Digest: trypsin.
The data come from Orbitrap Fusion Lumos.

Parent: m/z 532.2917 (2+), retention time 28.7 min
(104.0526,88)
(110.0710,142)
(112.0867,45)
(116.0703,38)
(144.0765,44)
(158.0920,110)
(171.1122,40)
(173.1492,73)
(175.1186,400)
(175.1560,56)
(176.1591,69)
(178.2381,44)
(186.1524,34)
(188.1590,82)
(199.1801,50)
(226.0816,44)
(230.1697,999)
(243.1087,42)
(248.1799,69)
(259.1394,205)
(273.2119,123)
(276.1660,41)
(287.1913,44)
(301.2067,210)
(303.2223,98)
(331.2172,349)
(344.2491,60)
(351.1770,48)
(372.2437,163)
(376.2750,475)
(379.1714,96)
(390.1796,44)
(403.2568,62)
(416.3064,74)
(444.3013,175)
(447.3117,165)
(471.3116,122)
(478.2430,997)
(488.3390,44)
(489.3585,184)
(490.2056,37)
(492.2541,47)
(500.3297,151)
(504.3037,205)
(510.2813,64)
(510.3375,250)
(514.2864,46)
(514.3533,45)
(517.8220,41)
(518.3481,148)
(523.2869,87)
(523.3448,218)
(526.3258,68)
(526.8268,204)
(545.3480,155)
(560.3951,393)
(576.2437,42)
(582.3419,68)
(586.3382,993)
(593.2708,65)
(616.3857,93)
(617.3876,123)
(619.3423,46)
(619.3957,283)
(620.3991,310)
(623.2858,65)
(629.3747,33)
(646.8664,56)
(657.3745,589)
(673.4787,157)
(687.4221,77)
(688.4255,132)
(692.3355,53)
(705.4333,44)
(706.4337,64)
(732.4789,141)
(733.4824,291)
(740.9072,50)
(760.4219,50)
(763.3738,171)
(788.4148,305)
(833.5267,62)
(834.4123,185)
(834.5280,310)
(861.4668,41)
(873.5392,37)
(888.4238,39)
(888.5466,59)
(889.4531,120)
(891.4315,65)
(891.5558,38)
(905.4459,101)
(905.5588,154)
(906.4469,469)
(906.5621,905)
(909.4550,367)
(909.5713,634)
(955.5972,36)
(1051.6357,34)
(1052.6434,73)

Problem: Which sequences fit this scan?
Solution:
  [TMT6plex]-AAVDAMTR, probability 99%

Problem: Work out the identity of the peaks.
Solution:
| m/z | ion |
|---|---|
| 230.1697 | intact tag |
| 478.2430 | y4+ |
| 586.3382 | b4+ |
| 657.3745 | b5+ |
| 175.1186 | y1+ |
| 788.4148 | b6+ |
| 301.2067 | b1+ |
| 259.1394 | y2-NH3+ |
| 763.3738 | y7+ |
| 372.2437 | b2+ |
| 273.2119 | a1+ |
| 471.3116 | b3+ |
| 158.0920 | y1-NH3+ |
| 104.0526 | immonium M |
| 523.2869 | precursor-H2O++ |
| 593.2708 | y5+ |
| 344.2491 | a2+ |
| 692.3355 | y6+ |
| 760.4219 | a6+ |
| 112.0867 | immonium R-NH3 |
| 390.1796 | y3-NH3+ |
| 576.2437 | y5-NH3+ |
| 276.1660 | y2+ |